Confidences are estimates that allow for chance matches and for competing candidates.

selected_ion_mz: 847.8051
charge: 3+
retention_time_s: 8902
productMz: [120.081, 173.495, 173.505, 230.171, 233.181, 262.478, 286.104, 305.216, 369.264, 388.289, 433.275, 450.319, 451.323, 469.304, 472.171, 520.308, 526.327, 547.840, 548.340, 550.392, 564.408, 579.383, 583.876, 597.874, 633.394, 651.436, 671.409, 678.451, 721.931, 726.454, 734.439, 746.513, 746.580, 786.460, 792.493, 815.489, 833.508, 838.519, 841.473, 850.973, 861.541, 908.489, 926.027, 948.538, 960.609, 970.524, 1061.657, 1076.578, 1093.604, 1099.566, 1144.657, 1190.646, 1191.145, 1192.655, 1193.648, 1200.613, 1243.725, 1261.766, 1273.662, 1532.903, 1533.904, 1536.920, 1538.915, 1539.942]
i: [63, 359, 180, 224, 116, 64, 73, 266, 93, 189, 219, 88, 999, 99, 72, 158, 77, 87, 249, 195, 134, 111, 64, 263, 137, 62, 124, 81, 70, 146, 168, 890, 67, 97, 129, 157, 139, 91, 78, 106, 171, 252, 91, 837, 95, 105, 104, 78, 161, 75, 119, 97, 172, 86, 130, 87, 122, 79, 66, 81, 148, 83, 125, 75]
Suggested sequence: [TMTpro]-K[TMTpro]AEGTVFTEEDFQK[TMTpro] [high, 99%]
Molecular formula: C96[13C]21H184N20[15N]6O35
Mass error: -0.4 ppm
Share of listed intensity explained: 31%
Bonds covered: 11 of 13
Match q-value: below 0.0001
Protein: Active regulator of SIRT1 (Rps19bp1, Q8C6B9)
Species: Mus musculus
Neutral mass: 2540.393 Da
Ion assignments: {"imm(F)": 120.081, "intact tag": 305.216, "b1++": 369.264, "y1": 451.323, "b3++": 469.304, "b5++": 548.340, "y2": 579.383, "b6++": 597.874, "b7++": 671.409, "b8++": 721.931, "y3": 726.454, "b9++": 786.460, "y4": 841.473, "b10++": 850.973, "b11++": 908.489, "y5": 970.524, "y6": 1099.566, "y7": 1200.613}
Likely interfering peptide: [TMTpro]-QSLTVDPVVK[TMTpro] (2+, m/z 847.52): b2 520.308, y2 550.392, b3 633.394, b4 734.439, y4 746.513, b5 833.508, y5 861.541, b6 948.538, y6 960.609, y7 1061.657, b8 1144.657, b9 1243.725

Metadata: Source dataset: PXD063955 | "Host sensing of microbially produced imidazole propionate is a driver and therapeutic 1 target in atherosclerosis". The sample was sourced from Mus musculus. The digesting enzyme was trypsin. Spectra from Orbitrap Fusion, fragmentation method HCD.